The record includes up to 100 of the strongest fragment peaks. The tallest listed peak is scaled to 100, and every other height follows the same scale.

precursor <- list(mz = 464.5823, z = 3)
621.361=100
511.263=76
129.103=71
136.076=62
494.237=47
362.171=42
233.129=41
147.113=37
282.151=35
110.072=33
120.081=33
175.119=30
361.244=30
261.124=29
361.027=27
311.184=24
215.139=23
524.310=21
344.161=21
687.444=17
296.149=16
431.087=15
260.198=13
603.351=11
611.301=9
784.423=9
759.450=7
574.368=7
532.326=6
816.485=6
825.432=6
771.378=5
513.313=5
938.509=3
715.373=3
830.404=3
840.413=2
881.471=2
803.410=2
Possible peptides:
1. KNPNGPYPYTLK	99%
Molecular formula: C65H98N16O18
Explained intensity: 74%
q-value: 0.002
Source protein: Heterogeneous nuclear ribonucleoprotein L (Hnrnpl, Q8R081)
Location: 565-576
Protein's organism: Mus musculus
Measured neutral mass: 1390.725 Da
Residues whose order the peaks leave open: K1-N4
Identified fragments: 147.113 = y1, 260.198 = y2, 361.244 = y3, 524.310 = y4, 621.361 = y5, 311.184 = y5++, 784.423 = y6, 881.471 = y7, 938.509 = y8, 511.263 = b5, 771.378 = b7, 129.103 = y1-H2O, 603.351 = y5-H2O, 494.237 = b5-NH3, 296.149 = b6-NH3++, 215.139 = internal-TL, 233.129 = internal-PY-CO, 261.124 = internal-PY, 344.161 = internal-PYT-H2O, 362.171 = internal-PYT, 136.076 = imm Y

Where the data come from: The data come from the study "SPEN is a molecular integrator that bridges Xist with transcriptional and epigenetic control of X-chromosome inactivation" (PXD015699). Species: Mus musculus. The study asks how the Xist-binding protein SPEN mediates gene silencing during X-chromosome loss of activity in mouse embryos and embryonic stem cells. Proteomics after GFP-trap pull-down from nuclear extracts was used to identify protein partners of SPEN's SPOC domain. Experimental condition: material: nuclear extract; extract: GFP-trap immunoprecipitate. The proteins were cleaved with trypsin. MS/MS on Q Exactive HF-X, fragmentation by HCD.